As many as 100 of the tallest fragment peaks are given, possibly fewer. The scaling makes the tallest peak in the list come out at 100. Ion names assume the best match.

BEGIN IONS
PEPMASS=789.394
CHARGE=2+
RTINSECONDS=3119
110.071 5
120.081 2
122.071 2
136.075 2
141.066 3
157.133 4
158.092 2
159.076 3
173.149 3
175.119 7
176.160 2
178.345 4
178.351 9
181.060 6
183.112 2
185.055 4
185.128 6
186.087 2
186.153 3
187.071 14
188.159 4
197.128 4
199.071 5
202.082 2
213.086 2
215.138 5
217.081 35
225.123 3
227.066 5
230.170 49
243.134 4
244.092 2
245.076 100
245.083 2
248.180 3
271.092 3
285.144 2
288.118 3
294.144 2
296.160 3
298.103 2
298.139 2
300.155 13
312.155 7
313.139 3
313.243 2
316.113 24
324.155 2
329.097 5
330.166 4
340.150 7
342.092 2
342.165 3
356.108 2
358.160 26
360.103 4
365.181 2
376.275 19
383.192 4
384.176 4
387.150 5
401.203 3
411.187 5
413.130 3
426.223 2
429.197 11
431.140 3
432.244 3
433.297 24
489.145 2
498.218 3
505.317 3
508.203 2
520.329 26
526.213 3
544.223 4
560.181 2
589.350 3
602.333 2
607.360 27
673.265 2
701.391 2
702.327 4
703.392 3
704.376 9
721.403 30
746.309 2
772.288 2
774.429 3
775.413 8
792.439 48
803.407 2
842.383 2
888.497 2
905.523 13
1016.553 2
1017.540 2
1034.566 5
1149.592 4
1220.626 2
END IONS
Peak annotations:
mz,ion
157.133,internal LA-CO
158.092,internal AN-CO
159.076,internal AD-CO
185.128,internal LA
186.087,internal AN
187.071,internal AD
202.082,internal NS
215.138,internal EL-CO
217.081,a2
225.123,internal EL-H2O
227.066,b2-H2O
230.170,intact tag
243.134,internal EL
245.076,b2
298.103,internal ADE-H2O
300.155,internal LAD
316.113,internal ADE
330.166,a3
340.150,b3-H2O
358.160,b3
376.275,y1
401.203,a4
411.187,b4-H2O
429.197,b4
433.297,y2
520.329,y3
526.213,b5-H2O
544.223,b5
589.350,y4-H2O
607.360,y4
673.265,b6
703.392,y5-H2O
704.376,y5-NH3
721.403,y5
774.429,y6-H2O
775.413,y6-NH3
792.439,y6
888.497,y7-NH3
905.523,y7
1016.553,y8-H2O
1017.540,y8-NH3
1034.566,y8
1149.592,y9
1220.626,y10
Rank 1: DELADEIANSSGK(tmt)
How sure: 99%
Alternative assignments: n/a
PTMs: a TMT 6/10/11-plex tag on K13 | Calculated mass: 1576.7783 Da | Explained intensity: 77% | Cleavages seen: 11 of 12 | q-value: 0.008 | Residues whose order the peaks leave open: D1-E2

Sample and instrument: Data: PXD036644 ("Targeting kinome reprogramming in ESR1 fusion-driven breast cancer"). Species in the dataset: Homo sapiens and Mus musculus. The study profiles proteome, phosphoproteome and enriched kinome of estrogen receptor-positive breast cancer patient-derived xenograft tumors, including ESR1 fusion-driven models, to find kinase reprogramming that could be targeted. Tumors were compared in multiplexed TMT experiments with deep fractionation and by targeted kinobead assays. Conditions of this sample: material: patient-derived xenograft tumor; clinical group: ER-positive breast cancer; fraction: 04. Peptides were generated by digestion with trypsin. Acquired on LTQ Orbitrap with HCD.